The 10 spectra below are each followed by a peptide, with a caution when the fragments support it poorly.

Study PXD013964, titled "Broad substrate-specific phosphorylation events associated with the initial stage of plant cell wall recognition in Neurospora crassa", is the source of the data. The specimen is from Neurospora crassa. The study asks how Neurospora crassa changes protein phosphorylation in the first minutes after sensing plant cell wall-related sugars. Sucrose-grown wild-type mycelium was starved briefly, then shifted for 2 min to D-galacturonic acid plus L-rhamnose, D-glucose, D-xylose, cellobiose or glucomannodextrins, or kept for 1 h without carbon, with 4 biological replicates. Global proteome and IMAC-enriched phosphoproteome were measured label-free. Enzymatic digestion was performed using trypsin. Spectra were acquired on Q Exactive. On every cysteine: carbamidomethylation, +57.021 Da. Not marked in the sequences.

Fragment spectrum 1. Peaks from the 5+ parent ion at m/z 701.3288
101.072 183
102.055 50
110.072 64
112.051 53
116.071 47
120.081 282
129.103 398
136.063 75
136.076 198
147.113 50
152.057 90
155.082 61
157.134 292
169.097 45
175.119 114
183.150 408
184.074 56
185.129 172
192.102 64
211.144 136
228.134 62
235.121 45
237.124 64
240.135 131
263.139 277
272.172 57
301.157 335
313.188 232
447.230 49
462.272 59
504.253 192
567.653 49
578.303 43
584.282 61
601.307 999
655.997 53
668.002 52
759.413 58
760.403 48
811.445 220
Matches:
- AIQFGFDES[+79.9663]PAITHST[+79.9663]PHAAGSVPIPIPGSNAR (very low, 15%)
- AIQFGFDES[+79.9663]PAITHSTPHAAGS[+79.9663]VPIPIPGSNAR (very low, 15%)
- AIQFGFDES[+79.9663]PAITHS[+79.9663]TPHAAGSVPIPIPGSNAR (very low, 5%)
- AIQFGFDESPAITHST[+79.9663]PHAAGS[+79.9663]VPIPIPGSNAR (very low, 5%)
- something unlisted (low, 60%)
Peak identities (best match): imm. Q (101.07) | imm. E (102.06) | imm. H (110.07) | imm. F (120.08) | internal-PG (155.08) | a2 (157.13) | internal-PA (169.10) | y1 (175.12) | internal-PI-CO (183.15) | b2 (185.13) | internal-PI (211.14) | internal-PH (235.12) | y6++ (301.16) | b3 (313.19) | y4 (447.23) | y5 (504.25) | y6-NH3 (584.28) | y6 (601.31) | y8 (811.45)

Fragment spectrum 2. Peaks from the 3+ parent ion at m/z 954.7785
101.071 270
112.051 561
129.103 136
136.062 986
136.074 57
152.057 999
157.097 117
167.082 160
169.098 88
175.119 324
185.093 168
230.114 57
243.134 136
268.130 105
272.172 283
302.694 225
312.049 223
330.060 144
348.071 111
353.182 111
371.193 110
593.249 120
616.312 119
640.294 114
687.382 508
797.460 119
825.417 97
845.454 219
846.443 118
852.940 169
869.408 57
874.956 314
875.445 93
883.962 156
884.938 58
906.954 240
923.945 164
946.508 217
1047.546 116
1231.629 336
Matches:
- IEQPPSATGESAAGS[+79.9663]PAPSTTGTPAASSVR (moderate, 65%)
- IEQPPSATGES[+79.9663]AAGSPAPSTTGTPAASSVR (very low, 10%)
- IEQPPSAT[+79.9663]GESAAGSPAPSTTGTPAASSVR (very low, 10%)
- something unlisted (very low, 15%)
Peak identities (best match): imm. Q (101.07) | y1 (175.12) | internal-ATG (230.11) | b2 (243.13) | b3-H2O (353.18) | b3 (371.19) | y13++ (616.31) | y7 (687.38) | y9 (845.45) | y11 (1047.55) | y13 (1231.63)

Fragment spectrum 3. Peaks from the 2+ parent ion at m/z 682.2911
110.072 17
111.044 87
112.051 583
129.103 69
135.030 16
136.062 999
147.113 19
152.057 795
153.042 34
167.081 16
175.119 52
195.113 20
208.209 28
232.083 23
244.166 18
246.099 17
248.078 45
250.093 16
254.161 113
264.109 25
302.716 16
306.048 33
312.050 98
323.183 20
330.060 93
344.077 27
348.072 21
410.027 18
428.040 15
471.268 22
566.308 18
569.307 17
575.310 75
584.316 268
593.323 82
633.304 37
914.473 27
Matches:
- RPS[+79.9663]TASIASAS[+79.9663]R (very low, 20%)
- RPS[+79.9663]TASIAS[+79.9663]ASR (very low, 20%)
- RPS[+79.9663]TAS[+79.9663]IASASR (very low, 10%)
- RPS[+79.9663]T[+79.9663]ASIASASR (very low, 5%)
- something unlisted (low, 45%)
Peak identities (best match): y1 (175.12) | b2 (254.16) | b3-H3PO4 (323.18) | parent-H3PO4++ (633.30)

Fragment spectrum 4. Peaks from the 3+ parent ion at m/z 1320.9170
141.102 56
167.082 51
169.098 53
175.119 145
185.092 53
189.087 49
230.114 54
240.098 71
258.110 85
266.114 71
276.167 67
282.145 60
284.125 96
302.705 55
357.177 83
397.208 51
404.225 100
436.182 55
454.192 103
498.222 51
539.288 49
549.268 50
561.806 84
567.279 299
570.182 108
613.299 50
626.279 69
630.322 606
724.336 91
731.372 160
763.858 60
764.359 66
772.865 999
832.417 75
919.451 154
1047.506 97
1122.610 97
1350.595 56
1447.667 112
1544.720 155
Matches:
- STS[+79.9663]VDLPSLGQEGMEYANITENPPSSEQSTTPEQTR (moderate, 65%)
- STSVDLPS[+79.9663]LGQEGMEYANITENPPSSEQSTTPEQTR (very low, 10%)
- S[+79.9663]TSVDLPSLGQEGMEYANITENPPSSEQSTTPEQTR (very low, 10%)
- ST[+79.9663]SVDLPSLGQEGMEYANITENPPSSEQSTTPEQTR (very low, 5%)
- something unlisted (very low, 10%)
Peak identities (best match): internal-PS-H2O (167.08) | y1 (175.12) | internal-PS (185.09) | b2 (189.09) | internal-QT (230.11) | b3-H3PO4 (258.11) | y2 (276.17) | internal-PPS (282.15) | b4-H3PO4 (357.18) | y3 (404.23) | internal-PPSSE (498.22) | b5 (570.18) | y5-NH3 (613.30) | internal-PPSSEQ (626.28) | y5 (630.32) | y13++ (724.34) | y6 (731.37) | y14-H2O++ (763.86) | y14-H2O++ iso1 (764.36) | y14++ (772.87) | y7 (832.42) | y8 (919.45) | y9 (1047.51) | y13 (1447.67) | y14 (1544.72)

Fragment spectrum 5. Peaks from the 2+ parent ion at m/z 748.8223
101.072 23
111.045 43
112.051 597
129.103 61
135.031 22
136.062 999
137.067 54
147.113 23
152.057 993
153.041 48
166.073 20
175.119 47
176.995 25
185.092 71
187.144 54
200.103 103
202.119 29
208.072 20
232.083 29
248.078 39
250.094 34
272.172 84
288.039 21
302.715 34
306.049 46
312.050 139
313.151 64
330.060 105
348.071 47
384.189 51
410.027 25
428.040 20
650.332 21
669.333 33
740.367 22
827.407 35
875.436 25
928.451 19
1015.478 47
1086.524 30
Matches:
- [+42.0106]-AAQASTSAAQS[+79.9663]EPR (high, 85%)
- something unlisted (very low, 15%)
Peak identities: imm. Q (101.07) | y1 (175.12) | b2 (185.09) | y2 (272.17) | b3 (313.15) | b4 (384.19) | y6-H3PO4 (669.33) | y7-H3PO4 (740.37) | y8-H3PO4 (827.41) | y9-H3PO4 (928.45) | y10-H3PO4 (1015.48) | y11-H3PO4 (1086.52)

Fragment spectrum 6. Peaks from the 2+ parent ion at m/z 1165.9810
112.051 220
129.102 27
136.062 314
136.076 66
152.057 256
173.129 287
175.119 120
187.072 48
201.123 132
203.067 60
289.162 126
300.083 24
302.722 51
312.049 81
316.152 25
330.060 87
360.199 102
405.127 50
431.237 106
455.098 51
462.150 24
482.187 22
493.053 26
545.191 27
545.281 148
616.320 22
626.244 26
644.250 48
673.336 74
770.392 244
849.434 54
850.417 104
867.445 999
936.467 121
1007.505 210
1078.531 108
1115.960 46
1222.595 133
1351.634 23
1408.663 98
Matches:
- TVDSDSGYGEGSAAS[+79.9663]PPGANAANR (very high, 99%)
Peak identities: imm. Y (136.08) | a2 (173.13) | y1 (175.12) | internal-GE (187.07) | b2 (201.12) | internal-DS (203.07) | y2 (289.16) | b3 (316.15) | y3 (360.20) | internal-DSDS (405.13) | y4 (431.24) | y5 (545.28) | y6 (616.32) | b7-H2O (644.25) | y7 (673.34) | y8 (770.39) | y9-NH3 (850.42) | y9 (867.45) | y10-H3PO4 (936.47) | y11-H3PO4 (1007.51) | y12-H3PO4 (1078.53) | y14-H3PO4 (1222.60) | y15-H3PO4 (1351.63) | y16-H3PO4 (1408.66)

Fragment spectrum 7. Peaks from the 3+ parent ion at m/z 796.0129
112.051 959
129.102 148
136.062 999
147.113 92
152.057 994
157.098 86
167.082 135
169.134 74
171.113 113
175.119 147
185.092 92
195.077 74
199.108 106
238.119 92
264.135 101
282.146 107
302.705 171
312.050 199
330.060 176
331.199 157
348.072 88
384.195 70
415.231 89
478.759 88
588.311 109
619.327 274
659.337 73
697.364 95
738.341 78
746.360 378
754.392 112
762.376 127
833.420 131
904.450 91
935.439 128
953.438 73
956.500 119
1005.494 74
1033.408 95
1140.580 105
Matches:
- ARAESS[+79.9663]ASAAS[+79.9663]PPSPTVAQEPSK (very low, 30%)
- ARAES[+79.9663]SASAAS[+79.9663]PPSPTVAQEPSK (very low, 25%)
- ARAESSAS[+79.9663]AAS[+79.9663]PPSPTVAQEPSK (very low, 25%)
- something unlisted (very low, 20%)
Peak identities (best match): y1-H2O (129.10) | y1 (147.11) | y3-H2O++ (157.10) | y3 (331.20) | y9++ (478.76) | y12++ (619.33) | y6 (659.34) | y14++ (738.34) | y9 (956.50) | y11 (1140.58)

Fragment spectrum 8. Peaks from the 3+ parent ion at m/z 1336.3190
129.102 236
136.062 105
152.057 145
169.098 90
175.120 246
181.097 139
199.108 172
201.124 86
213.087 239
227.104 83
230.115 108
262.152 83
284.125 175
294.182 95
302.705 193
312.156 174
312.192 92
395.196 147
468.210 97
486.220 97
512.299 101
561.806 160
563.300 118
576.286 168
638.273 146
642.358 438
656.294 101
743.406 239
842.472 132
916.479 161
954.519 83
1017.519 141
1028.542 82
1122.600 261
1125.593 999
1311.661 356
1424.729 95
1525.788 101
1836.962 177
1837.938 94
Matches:
- FKS[+79.9663]TVEEITPEGTTSTPTIAPDVTLGEPGEVTPEQLR (very low, 35%)
- FKST[+79.9663]VEEITPEGTTSTPTIAPDVTLGEPGEVTPEQLR (very low, 25%)
- FKSTVEEIT[+79.9663]PEGTTSTPTIAPDVTLGEPGEVTPEQLR (very low, 15%)
- FKSTVEEITPEGTTST[+79.9663]PTIAPDVTLGEPGEVTPEQLR (very low, 5%)
- something unlisted (very low, 20%)
Peak identities (best match): internal-AP (169.10) | y1 (175.12) | internal-TP-H2O (181.10) | internal-TP (199.11) | internal-TV (201.12) | b3-H2O++ (213.09) | internal-PE (227.10) | internal-PEG (284.13) | internal-ITP-H2O (294.18) | internal-PDV (312.16) | internal-ITP (312.19) | internal-PEGTT (486.22) | y10++ (563.30) | y5 (642.36) | y6 (743.41) | y7 (842.47) | b8-H3PO4 (916.48) | b9-H3PO4 (1017.52) | y9 (1028.54) | y10 (1125.59) | y12 (1311.66) | y13 (1424.73) | y14 (1525.79) | y17 (1836.96)

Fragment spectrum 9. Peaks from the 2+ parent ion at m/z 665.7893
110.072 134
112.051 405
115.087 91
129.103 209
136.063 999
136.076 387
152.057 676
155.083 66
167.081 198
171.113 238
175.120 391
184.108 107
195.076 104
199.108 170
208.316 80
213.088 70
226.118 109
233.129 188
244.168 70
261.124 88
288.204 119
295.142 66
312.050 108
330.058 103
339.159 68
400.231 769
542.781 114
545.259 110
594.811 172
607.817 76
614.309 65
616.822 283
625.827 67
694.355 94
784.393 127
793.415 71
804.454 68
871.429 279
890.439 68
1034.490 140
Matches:
- TPYSS[+79.9663]ISDPQR (moderate, 70%)
- TPYSSIS[+79.9663]DPQR (very low, 25%)
Peak identities (best match): imm. Y (136.08) | a2 (171.11) | y1 (175.12) | b2 (199.11) | y3 (400.23) | y7-H3PO4 (784.39) | y8-H3PO4 (871.43) | y9-H3PO4 (1034.49)

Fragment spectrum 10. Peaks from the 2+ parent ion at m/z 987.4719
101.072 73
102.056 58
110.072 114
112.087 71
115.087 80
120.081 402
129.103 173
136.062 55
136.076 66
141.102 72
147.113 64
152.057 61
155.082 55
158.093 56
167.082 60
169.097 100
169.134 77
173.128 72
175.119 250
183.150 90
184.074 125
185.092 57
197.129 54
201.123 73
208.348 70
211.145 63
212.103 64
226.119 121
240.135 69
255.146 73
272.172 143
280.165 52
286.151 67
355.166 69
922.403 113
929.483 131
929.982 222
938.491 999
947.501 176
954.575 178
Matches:
- RES[+79.9663]EVSHDAALGASVIPR (low, 55%)
- RESEVS[+79.9663]HDAALGASVIPR (very low, 35%)
Peak identities (best match): imm. E (102.06) | imm. H (110.07) | imm. R-NH3 (112.09) | y1-NH3 (158.09) | y1 (175.12) | internal-IP-CO (183.15) | internal-IP (211.15) | y2-NH3 (255.15) | y2 (272.17) | b2 (286.15) | b3-H3PO4 (355.17) | b8-H3PO4 (922.40) | parent-H3PO4++ (938.49) | y10 (954.58)